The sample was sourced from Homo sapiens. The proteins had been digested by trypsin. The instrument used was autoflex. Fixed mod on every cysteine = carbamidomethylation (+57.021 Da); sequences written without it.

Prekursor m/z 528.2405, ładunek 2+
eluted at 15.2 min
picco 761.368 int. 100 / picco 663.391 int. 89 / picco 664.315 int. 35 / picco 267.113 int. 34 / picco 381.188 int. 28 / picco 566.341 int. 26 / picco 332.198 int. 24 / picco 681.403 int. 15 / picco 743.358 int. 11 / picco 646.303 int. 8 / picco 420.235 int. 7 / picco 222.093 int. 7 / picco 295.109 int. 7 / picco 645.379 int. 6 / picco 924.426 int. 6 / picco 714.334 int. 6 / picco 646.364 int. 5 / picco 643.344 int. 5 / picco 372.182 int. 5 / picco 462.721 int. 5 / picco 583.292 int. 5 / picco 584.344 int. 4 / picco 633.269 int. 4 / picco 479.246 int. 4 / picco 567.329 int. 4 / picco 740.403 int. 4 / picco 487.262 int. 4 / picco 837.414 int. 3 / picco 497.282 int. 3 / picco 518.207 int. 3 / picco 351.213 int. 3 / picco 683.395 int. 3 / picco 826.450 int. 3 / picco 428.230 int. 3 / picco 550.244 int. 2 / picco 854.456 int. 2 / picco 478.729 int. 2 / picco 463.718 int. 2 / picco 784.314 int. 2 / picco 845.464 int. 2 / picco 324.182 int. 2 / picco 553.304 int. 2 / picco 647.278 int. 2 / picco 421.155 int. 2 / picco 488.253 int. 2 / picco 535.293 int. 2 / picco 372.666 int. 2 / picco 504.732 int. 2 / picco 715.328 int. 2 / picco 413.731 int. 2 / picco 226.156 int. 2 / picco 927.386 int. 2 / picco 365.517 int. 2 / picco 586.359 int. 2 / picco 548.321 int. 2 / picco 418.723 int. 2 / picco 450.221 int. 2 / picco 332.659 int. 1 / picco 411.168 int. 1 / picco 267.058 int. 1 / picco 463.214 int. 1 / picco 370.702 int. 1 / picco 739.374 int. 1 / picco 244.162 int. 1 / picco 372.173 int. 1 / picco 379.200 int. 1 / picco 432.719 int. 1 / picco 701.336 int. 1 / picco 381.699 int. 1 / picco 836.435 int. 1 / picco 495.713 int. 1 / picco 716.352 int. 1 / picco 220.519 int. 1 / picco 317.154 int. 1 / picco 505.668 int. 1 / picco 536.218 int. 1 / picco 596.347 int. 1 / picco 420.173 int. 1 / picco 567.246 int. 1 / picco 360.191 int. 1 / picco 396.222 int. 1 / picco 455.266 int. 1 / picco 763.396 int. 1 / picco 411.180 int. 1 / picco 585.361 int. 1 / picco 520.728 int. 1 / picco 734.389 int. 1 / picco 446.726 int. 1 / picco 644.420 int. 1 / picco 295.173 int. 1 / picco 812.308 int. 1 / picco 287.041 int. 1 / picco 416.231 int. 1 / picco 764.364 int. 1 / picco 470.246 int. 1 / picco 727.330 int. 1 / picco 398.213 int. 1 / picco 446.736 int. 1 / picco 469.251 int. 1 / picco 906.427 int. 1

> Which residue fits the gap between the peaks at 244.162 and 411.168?
Subtraction gives 167.006, which matches the residue mass of serine (S) with phosphorylation (166.998).

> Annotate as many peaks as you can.
244.162 (y2) | 411.168 (y3) | 664.315 (y5) | 332.659 (y5^2+) | 761.368 (y6) | 381.188 (y6^2+) | 924.426 (y7) | 462.721 (y7^2+) | 295.109 (b2) | 812.308 (b6) | 226.156 (y2-H2O) | 550.244 (y4-NH3) | 566.341 (y5-H3PO4) | 646.303 (y5-H2O) | 647.278 (y5-NH3) | 663.391 (y6-H3PO4) | 743.358 (y6-H2O) | 332.198 (y6-H3PO4^2+) | 372.182 (y6-H2O^2+) | 826.450 (y7-H3PO4) | 906.427 (y7-H2O) | 413.731 (y7-H3PO4^2+) | 714.334 (b6-H3PO4) | 267.113 (a2) | 784.314 (a6) | 479.246 (prec-H3PO4^2+) | 351.213 (int. PPR) | 421.155 (int. PRS(ph)) | 518.207 (int. PPRS(ph))

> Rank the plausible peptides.
MYPPRS(ph)PK
ID confidence: confident

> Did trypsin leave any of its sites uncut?
After R5; 1 in total.

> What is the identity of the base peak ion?
Peak at m/z 761.368, assigned y6: the last 6 residues (PPRSPK), charge 1+.

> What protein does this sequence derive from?
Ataxin-2-like protein (ATXN2L, Q8WWM7), residues 444 to 451.